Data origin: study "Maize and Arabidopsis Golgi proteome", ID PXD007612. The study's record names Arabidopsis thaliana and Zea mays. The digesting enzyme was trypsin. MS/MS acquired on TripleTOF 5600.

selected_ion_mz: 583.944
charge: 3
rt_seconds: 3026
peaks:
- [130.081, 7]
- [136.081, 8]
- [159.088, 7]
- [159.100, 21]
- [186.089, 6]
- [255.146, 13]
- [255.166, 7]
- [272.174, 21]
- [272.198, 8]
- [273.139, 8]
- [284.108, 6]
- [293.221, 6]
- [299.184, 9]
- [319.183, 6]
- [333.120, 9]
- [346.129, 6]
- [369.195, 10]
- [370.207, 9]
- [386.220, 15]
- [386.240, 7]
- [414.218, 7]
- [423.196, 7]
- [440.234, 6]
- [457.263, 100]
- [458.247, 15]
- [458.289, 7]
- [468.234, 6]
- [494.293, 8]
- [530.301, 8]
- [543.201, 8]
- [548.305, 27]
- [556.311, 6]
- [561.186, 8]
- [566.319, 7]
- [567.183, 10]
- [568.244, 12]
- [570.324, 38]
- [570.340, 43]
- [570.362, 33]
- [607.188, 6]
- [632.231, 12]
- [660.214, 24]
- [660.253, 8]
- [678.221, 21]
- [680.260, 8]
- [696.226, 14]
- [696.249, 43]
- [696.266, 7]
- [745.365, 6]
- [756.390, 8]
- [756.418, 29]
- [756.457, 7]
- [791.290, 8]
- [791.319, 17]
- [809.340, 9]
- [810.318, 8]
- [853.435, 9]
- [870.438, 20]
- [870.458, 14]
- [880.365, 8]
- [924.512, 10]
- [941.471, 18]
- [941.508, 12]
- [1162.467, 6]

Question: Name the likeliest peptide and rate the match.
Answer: [Acetyl]-SSM[Oxidation]M[Oxidation]NALANWLANPR - very high

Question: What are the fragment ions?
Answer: 186.089 = int. NA, 255.146 = y2-NH3, 272.174 = y2, 333.120 = int. M[Oxidation]NA, 369.195 = y3-NH3, 370.207 = y6-NH3^2, 386.220 = y3, 414.218 = int. NWL, 440.234 = y4-NH3, 457.263 = y4, 570.340 = y5, 607.188 = b5-H2O, 632.231 = b6-CH4SO, 678.221 = b6-H2O, 696.226 = b6, 756.418 = y6, 791.319 = b7-H2O, 809.340 = b7, 853.435 = y7-NH3, 870.458 = y7, 880.365 = b8, 941.508 = y8, 1162.467 = b10-H2O

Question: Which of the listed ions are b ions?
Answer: b6, b7 and b8.

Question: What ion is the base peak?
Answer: It is y4 at m/z 457.263: the last 4 residues (ANPR), charge 1+.

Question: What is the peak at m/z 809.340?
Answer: m/z 809.340: b7, the first 7 residues (SSMMNAL), charge 1+.